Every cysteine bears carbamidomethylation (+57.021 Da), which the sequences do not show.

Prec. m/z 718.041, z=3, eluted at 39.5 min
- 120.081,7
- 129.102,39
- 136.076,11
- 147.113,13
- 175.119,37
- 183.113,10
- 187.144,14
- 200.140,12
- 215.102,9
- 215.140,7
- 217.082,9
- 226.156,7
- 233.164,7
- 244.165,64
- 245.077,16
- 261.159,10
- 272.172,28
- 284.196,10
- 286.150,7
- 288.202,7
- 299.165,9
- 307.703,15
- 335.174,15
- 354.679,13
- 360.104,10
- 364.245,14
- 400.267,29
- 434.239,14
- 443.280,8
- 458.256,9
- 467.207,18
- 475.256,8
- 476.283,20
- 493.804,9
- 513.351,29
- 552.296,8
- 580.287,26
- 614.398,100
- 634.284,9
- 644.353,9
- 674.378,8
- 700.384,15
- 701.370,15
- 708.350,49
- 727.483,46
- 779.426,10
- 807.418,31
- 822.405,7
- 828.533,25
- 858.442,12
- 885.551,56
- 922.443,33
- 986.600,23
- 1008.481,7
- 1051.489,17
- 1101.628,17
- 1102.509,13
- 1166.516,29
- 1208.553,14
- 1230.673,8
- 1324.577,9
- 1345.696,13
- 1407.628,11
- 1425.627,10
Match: RYM[Oxidation]LQVDEDTGTITIKPR
Certainty: 0.99
Chemical formula: C92H154N26O31S | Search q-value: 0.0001 | Order taken from the database: R1-M3
Annotated peaks:
175.12  y1
272.17  y2
400.27  y3
513.35  y4
614.40  y5
307.70  y5++
727.48  y6
364.25  y6++
828.53  y7
885.55  y8
443.28  y8++
986.60  y9
493.80  y9++
1101.63  y10
1230.67  y11
1345.70  y12
467.21  b3
580.29  b4
708.35  b5
354.68  b5++
807.42  b6
922.44  b7
1051.49  b8
1166.52  b9
634.28  b10++
1324.58  b11
1425.63  b12
644.35  b5-CH4SO
858.44  b7-CH4SO
1102.51  b9-CH4SO
1407.63  b12-H2O
552.30  a4
779.43  a6
187.14  internal TI-CO
215.10  internal VD
215.14  internal TI
217.08  internal DT
226.16  internal KP
245.08  internal DE
360.10  internal DED
136.08  Imm-Y

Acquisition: The sample: organism: Metallosphaera javensis; material: whole cells; treatment: none (host monoculture). The peptides result from digestion with trypsin. The instrument was Orbitrap Exploris 480, and the fragmentation method was HCD.